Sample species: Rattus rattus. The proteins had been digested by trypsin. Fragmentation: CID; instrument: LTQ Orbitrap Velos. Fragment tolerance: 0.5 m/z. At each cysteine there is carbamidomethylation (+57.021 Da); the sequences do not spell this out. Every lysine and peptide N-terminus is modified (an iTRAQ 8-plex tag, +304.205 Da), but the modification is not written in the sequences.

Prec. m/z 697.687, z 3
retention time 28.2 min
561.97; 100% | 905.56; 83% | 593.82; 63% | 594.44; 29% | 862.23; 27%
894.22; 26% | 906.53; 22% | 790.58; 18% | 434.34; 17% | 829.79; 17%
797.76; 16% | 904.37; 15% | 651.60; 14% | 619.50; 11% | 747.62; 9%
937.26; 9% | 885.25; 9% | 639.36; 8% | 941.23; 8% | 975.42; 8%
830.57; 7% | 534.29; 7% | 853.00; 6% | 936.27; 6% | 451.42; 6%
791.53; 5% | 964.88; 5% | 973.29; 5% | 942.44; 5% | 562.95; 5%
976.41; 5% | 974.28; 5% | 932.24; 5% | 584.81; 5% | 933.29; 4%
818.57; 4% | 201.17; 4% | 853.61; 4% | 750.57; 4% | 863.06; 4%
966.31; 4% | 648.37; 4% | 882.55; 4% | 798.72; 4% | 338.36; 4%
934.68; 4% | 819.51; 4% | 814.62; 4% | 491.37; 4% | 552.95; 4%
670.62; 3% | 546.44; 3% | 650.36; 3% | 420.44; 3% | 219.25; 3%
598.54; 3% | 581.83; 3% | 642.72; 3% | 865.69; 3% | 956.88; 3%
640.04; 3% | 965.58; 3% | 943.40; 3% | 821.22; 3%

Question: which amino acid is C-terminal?
Lysine, written K.

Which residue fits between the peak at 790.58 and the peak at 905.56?
A difference of 114.98 is observed; it matches aspartate (D), residue mass 115.03.

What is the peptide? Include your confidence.
EGALDDTRDSEM(+15.99)K (0.99)

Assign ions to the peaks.
905.56 → b6
593.82 → y7²⁺
906.53 → b6 iso1
790.58 → b5
434.34 → b1
829.79 → y12²⁺
651.60 → y8²⁺
747.62 → b11²⁺
639.36 → b9²⁺
451.42 → y1
791.53 → b5 iso1
814.62 → y4
491.37 → b2
598.54 → y2

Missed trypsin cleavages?
After R8; 1 in total.

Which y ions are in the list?
y1, y2, y4, y7, y8 and y12.

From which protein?
Clusterin (Clu, P05371, Rattus norvegicus), residues 81 to 93.